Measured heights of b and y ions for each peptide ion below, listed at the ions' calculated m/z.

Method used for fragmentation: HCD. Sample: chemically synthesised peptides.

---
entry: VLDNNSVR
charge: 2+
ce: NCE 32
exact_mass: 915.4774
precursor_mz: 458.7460
mz: [175.119,213.160,274.187,328.187,361.219,475.262,589.305,704.332,817.416]
rel: [7,8,2,1,4,6,30,100,32]
label: ["y1","b2","y2","b3","y3","y4","y5","y6","y7"]

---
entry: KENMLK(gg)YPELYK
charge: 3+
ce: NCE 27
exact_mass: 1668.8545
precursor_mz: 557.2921
mz: [147.113,258.145,310.176,325.181,372.188,406.713,423.260,429.729,503.228,511.260,527.782,552.303,559.787,584.324,616.312,624.308,649.356,680.850,762.382,812.419,858.450,1021.514,1054.557]
rel: [7,2,7,19,4,7,8,10,16,5,10,7,2,3,28,2,100,3,3,52,15,8,11]
label: ["y1","b2","y2","y5 2+","b3","y6 2+","y3","b6 2+","b4","b7 2+","y7 2+","y4","b8 2+","y8 2+","b5","b9 2+","y5","b10 2+","b11 2+","y6","b6","b7","y7"]

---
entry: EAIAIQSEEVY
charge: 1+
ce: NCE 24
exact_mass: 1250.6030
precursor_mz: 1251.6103
mz: [314.171,385.208,498.292,626.351,713.383,754.325,842.425,867.409,938.447,971.468,1070.536]
rel: [7,40,36,41,23,32,30,11,4,96,100]
label: ["b3","b4","b5","b6","b7","y6","b8","y7","y8","b9","b10"]